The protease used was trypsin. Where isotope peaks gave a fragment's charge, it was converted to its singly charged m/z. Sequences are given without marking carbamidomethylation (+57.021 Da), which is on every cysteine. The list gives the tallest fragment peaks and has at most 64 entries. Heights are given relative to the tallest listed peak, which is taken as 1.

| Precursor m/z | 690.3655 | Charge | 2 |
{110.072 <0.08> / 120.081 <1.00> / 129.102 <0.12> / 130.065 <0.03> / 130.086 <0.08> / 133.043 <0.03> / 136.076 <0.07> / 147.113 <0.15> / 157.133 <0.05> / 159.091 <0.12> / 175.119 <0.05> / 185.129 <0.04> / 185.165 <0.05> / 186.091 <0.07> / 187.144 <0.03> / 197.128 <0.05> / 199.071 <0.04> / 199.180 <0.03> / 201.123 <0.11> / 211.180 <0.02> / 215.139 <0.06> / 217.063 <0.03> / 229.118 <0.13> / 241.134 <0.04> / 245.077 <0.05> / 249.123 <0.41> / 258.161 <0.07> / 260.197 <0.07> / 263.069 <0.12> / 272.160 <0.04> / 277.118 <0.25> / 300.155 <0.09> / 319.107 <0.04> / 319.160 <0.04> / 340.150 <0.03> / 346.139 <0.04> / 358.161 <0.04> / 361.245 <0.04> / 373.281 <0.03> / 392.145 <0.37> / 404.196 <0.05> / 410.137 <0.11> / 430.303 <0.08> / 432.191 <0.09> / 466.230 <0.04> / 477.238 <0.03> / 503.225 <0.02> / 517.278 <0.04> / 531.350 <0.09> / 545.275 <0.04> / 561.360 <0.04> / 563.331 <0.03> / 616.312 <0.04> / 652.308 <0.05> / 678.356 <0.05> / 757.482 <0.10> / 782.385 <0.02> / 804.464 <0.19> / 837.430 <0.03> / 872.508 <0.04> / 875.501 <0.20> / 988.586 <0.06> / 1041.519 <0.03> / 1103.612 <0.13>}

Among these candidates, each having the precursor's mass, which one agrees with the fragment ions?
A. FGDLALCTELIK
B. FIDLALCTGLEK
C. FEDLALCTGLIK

C

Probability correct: 0.99
Peak labels: y1 = 147.113, y2 = 260.197, y3 = 373.281, y4 = 430.303, y5 = 531.350, y7 = 804.464, y8 = 875.501, y9 = 988.586, y10 = 1103.612, b2 = 277.118, b3 = 392.145, y1-H2O = 129.102, y1-NH3 = 130.086, a2 = 249.123, internal LA-CO = 157.133, internal LA = 185.129, internal DL-CO = 201.123, internal DL = 229.118, internal ED = 245.077, internal TGL = 272.160, internal DLA = 300.155, internal CTG = 319.107, internal EDL-H2O = 340.150, internal EDL = 358.161, internal LCTG = 432.191, imm. F = 120.081, imm. C(cam) = 133.043